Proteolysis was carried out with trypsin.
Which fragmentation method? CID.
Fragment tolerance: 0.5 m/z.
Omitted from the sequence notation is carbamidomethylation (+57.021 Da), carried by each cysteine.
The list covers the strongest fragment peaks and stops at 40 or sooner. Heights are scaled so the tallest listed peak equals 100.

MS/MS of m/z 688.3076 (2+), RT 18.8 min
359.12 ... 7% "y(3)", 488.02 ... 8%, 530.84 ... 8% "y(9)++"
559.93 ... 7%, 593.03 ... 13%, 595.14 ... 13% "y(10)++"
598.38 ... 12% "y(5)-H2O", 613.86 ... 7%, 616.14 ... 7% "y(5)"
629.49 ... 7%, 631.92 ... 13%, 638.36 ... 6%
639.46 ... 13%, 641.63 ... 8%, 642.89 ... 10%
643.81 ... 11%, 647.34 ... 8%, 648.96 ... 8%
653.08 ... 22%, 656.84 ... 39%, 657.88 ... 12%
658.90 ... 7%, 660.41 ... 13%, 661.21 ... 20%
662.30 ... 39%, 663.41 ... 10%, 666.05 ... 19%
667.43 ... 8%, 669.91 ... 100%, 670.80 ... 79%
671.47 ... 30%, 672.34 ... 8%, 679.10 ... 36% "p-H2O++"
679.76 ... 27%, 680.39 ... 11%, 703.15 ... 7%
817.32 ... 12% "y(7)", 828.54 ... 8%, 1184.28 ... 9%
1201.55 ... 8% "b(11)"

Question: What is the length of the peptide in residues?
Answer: It has 12 residues.

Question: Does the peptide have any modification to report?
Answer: No, none to report.

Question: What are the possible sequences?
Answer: GEENENSQEAIR
Conf.: high, 99%
Lower-ranked matches: none close

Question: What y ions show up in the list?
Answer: y3, y5, y7, y9 and y10.

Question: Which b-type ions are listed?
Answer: b11.

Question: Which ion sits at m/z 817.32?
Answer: m/z 817.32: y(7), the last 7 residues (NSQEAIR), charge 1+.